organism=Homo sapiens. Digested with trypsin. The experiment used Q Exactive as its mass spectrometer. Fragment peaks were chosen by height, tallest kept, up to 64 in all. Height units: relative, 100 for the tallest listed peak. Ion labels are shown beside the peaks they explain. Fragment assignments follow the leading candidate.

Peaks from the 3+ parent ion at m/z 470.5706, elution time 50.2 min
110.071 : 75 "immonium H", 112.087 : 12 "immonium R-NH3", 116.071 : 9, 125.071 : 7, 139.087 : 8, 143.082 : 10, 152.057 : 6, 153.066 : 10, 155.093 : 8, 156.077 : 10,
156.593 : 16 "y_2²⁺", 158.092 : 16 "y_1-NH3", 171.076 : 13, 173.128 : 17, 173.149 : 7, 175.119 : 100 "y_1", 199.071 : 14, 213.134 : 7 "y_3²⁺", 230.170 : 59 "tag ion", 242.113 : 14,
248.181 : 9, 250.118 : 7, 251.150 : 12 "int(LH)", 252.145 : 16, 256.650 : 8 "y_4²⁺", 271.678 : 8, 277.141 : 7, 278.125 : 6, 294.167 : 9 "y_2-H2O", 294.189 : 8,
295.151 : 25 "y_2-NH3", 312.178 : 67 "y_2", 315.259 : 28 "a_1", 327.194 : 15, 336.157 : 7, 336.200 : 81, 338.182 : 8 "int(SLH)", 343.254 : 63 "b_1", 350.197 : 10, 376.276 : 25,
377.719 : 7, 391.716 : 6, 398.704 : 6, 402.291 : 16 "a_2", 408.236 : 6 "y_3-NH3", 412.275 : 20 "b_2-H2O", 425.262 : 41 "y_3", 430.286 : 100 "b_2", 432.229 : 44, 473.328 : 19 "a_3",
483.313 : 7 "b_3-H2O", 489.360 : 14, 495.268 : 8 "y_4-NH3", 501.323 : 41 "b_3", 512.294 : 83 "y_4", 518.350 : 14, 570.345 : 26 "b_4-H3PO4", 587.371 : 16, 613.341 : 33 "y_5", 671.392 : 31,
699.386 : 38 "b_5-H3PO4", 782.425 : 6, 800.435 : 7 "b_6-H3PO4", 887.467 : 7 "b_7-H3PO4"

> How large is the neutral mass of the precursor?
M = (m/z − 1.00728) × 3 = 1408.690 Da.

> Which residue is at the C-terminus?
Arginine, i.e. R.

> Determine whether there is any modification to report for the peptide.
The answer is yes: a TMT 6/10/11-plex tag on the N-terminus and phosphorylation on S4.

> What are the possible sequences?
[TMT6plex]-LSAS[Phospho]ETSLHR, secure, 98%